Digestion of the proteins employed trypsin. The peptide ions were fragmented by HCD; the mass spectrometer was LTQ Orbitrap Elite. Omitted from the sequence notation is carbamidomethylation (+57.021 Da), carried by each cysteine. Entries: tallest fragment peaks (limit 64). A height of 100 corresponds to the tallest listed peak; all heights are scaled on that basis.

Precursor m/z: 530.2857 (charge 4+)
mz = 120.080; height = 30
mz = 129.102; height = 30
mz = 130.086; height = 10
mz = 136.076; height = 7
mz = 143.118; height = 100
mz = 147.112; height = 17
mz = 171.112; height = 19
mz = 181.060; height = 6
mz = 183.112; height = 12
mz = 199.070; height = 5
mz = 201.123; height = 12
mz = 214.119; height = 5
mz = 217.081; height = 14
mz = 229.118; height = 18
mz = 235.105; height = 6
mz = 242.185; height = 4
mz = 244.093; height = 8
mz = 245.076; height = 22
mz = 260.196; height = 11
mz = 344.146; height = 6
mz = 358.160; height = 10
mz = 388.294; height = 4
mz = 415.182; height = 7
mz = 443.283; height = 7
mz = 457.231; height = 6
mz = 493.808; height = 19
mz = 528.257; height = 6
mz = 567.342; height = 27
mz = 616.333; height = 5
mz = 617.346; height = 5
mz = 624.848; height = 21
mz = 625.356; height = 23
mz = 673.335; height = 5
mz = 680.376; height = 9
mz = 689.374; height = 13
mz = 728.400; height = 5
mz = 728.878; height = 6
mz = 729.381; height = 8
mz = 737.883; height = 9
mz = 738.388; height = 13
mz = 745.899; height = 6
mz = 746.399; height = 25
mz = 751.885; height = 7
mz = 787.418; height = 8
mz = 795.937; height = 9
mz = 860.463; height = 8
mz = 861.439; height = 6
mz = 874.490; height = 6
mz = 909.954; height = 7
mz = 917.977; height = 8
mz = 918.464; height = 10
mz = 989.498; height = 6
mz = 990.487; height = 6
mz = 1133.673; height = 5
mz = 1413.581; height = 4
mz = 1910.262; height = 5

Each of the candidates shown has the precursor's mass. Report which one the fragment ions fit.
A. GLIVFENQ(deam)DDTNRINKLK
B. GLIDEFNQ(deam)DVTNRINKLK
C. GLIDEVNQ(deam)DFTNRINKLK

C fits best. For the b and y ions, the match counts are 7 for A, 10 for B and 15 for C.

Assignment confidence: good, 85%
Next best: GLIDEVN(deam)QDFTNRINKLK [speculative, 10%]
Labelled peaks for the leading candidate:
m/z 147.112: y1
m/z 260.196: y2
m/z 388.294: y3
m/z 443.283: y7++
m/z 493.808: y8++
m/z 1133.673: y9
m/z 567.342: y9++
m/z 624.848: y10++
m/z 689.374: y11++
m/z 746.399: y12++
m/z 795.937: y13++
m/z 860.463: y14++
m/z 917.977: y15++
m/z 171.112: b2
m/z 528.257: b5
m/z 129.102: y1-H2O
m/z 130.086: y1-NH3
m/z 242.185: y2-H2O
m/z 616.333: y10-NH3++
m/z 680.376: y11-H2O++
m/z 737.883: y12-NH3++
m/z 787.418: y13-NH3++
m/z 143.118: a2
m/z 201.123: internal-ID-CO
m/z 214.119: internal-VN
m/z 217.081: internal-DE-CO
m/z 229.118: internal-ID
m/z 244.093: internal-NQ(deam)
m/z 245.076: internal-DE
m/z 344.146: internal-DEV
m/z 358.160: internal-IDE
m/z 457.231: internal-IDEV
m/z 120.080: Imm-F
m/z 625.356: y10++ iso1
m/z 738.388: y12-NH3++ iso1